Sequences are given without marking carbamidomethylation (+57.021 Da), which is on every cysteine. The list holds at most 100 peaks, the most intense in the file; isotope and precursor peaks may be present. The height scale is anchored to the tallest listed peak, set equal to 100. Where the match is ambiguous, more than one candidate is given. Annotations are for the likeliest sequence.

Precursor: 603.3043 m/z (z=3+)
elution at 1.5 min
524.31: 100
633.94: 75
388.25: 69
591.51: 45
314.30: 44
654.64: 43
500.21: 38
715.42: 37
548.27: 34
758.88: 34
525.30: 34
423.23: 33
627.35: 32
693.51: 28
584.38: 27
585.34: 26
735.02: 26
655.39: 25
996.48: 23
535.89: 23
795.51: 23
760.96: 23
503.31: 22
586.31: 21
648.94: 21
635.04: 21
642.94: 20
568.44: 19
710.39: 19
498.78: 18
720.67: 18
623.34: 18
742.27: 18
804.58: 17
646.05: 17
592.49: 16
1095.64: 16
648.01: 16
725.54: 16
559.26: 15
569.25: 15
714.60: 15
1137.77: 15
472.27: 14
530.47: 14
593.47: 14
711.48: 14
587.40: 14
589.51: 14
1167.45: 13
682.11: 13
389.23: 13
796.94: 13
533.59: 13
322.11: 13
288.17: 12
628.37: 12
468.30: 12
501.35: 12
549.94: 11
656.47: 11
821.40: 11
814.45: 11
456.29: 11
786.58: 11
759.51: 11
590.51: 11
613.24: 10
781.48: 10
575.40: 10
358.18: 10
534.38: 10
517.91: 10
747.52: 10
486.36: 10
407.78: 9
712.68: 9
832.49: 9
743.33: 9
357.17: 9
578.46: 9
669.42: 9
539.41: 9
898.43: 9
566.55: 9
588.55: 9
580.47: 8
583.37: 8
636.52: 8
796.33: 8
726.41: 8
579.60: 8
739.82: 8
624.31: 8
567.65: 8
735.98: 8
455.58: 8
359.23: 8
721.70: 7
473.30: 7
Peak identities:
322.11 y2
423.23 y3
524.31 y4
623.34 y5
710.39 y6
781.48 y7
455.58 y8^2
654.64 y12^2
739.82 y14^2
804.58 y15^2
500.21 b5
613.24 b6
742.27 b7
898.43 b9
549.94 b11^2
642.94 b13^2
693.51 b14^2
633.94 b13-18^2
501.35 b5+i
525.30 y4+i
624.31 y5+i
743.33 b7+i
Best candidate: GE[+14.0157]EGILEGVEASVTTFR
Certainty: low
Other contenders: GEE[+14.0157]GILEGVEASVTTFR (very low)
The site of the modification is ambiguous.
Neutral mass: 1806.891 Da

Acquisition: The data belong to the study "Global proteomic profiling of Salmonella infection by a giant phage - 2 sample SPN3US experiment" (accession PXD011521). Digestion: trypsin. MS used: LTQ Orbitrap Velos. Fragment m/z values are accurate only to about 0.5.